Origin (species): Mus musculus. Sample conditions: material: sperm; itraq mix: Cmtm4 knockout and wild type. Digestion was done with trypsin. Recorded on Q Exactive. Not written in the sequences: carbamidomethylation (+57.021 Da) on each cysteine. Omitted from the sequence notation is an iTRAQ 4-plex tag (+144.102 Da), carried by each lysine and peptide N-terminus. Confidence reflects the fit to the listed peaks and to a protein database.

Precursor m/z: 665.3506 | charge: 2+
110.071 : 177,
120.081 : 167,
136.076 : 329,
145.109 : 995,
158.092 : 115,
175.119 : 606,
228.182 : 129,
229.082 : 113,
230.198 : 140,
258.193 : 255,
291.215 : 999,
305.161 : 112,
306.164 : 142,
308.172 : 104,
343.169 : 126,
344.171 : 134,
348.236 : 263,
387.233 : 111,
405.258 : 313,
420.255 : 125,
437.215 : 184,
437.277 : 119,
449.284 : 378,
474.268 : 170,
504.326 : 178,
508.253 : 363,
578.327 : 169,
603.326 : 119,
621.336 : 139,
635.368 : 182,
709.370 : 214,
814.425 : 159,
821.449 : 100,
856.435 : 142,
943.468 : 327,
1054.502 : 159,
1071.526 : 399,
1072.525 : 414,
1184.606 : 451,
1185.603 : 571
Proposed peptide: LESFMETGK
Confidence in the match: 99%
Other candidates: none in contention
Calculated mass: 1328.6890 Da
Backbone bonds with an ion: 8 of 8
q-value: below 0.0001
Protein match: Interferon-inducible double-stranded RNA-dependent protein kinase activator A (Prkra, Q9WTX2)
Species: Mus musculus
Assignments: F immonium (120.081), tag ion (145.109), a1 (230.198), b1 (258.193), y1 (291.215), y2 (348.236), b2 (387.233), y3 (449.284), b3 (474.268), y4 (578.327), b4-H2O (603.326), b4 (621.336), y5 (709.370), y6 (856.435), y7 (943.468), y8-H2O (1054.502)